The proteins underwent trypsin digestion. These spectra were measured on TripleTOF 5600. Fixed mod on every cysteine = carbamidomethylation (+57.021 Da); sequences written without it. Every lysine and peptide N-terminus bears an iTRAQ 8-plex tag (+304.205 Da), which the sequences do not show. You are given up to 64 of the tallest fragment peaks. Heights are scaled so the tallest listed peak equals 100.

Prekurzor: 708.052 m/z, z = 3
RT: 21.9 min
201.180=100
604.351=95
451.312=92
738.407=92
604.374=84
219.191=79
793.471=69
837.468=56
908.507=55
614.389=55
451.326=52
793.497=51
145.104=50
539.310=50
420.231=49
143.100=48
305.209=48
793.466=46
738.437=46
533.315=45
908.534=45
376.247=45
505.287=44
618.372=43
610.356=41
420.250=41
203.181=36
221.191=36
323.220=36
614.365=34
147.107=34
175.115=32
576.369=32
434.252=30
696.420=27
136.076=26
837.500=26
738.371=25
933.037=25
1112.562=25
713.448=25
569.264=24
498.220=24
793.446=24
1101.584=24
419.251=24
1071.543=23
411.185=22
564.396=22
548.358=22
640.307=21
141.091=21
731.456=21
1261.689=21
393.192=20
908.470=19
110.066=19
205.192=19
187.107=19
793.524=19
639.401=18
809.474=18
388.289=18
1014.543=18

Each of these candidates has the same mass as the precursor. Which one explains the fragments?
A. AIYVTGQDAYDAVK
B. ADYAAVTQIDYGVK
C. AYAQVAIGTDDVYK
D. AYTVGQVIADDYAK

Final answer: C, AYAQVAIGTDDVYK.

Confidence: high
Annotated peaks:
- 451.31: y1
- 614.39: y2
- 713.45: y3
- 1101.58: y7
- 376.25: b1
- 539.31: b2
- 610.36: b3
- 738.41: b4
- 837.47: b5
- 908.51: b6
- 696.42: y3-17
- 809.47: a5
- 136.08: immonium Y
- 305.21: intact tag